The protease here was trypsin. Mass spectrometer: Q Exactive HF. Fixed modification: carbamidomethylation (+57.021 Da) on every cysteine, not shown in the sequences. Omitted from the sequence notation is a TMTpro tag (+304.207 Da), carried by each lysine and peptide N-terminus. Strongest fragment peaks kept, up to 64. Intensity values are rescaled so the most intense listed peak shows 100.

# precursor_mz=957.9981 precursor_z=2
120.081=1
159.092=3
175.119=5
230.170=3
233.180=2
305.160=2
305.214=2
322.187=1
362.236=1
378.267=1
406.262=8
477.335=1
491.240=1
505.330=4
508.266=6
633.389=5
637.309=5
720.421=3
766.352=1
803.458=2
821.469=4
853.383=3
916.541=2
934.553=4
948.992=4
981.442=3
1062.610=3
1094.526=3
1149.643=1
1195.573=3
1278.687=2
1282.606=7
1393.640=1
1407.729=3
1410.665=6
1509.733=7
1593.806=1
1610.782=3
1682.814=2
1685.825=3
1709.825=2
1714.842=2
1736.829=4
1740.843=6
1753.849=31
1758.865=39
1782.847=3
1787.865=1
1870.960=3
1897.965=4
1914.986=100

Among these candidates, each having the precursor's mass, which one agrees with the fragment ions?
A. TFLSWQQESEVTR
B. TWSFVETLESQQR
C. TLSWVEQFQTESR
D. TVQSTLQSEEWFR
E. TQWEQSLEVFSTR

Choose D, TVQSTLQSEEWFR.

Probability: 0.99
Marked peaks: imm. F (120.08), imm. W (159.09), y1 (175.12), y2-NH3 (305.16), whole tag (305.21), y2 (322.19), a1 (378.27), b1 (406.26), a2 (477.34), y3-NH3 (491.24), b2 (505.33), y3 (508.27), b3 (633.39), y4 (637.31), b4 (720.42), y5 (766.35), b5-H2O (803.46), b5 (821.47), y6 (853.38), b6-H2O (916.54), b6 (934.55), precursor-H2O++ (948.99), y7 (981.44), b7 (1062.61), y8 (1094.53), b8 (1149.64), y9 (1195.57), b9 (1278.69), y10 (1282.61), y11-NH3 (1393.64), b10 (1407.73), y11 (1410.67), y12 (1509.73), b11 (1593.81), precursor (1914.99)